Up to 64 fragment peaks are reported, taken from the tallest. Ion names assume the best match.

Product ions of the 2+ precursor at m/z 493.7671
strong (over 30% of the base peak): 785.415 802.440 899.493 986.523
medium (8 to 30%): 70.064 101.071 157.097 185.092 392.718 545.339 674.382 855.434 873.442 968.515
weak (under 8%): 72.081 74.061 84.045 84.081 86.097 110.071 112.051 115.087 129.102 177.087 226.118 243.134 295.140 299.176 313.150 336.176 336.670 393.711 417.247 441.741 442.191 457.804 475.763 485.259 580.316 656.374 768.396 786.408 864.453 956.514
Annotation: 417.247 -> y3 +REL | 545.339 -> y4 +K | 674.382 -> y5 +E | 802.440 -> y6 +Q | 899.493 -> y7 +P | 185.092 -> b2 +SP | 313.150 -> b3 +Q | 442.191 -> b4 +E | 855.434 -> b7 +KRE | 243.134 -> y2-H2O | 656.374 -> y5-H2O | 785.415 -> y6-NH3 | 392.718 -> y6-H2O++ | 441.741 -> y7-NH3++ | 295.140 -> b3-H2O | 157.097 -> a2 | 986.523 -> prec | 226.118 -> int. PQ | 768.396 -> int. PQEKRE | 70.064 -> immonium P | 84.045 -> immonium E-H2O | 84.081 -> immonium K-NH3 | 86.097 -> immonium L/I | 101.071 -> immonium Q
Match: SPQEKREL, 0.99
Modified residues: none
Mass error: +0.4 ppm
Intensity explained: 81%
Bond coverage: 6 of 7
Protein match: Tensin-1 (TNS1, Q9HBL0)
Position in protein: 558-565
Precursor neutral mass: 985.520 Da
Residues the ladder does not order: R6-E7

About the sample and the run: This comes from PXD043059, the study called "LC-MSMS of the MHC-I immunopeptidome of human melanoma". Source organism: Homo sapiens. Sample details: extract: MHC class I immunoprecipitated peptides. The analysis was done without digesting the sample with a protease. Instrument of acquisition: orbitrap.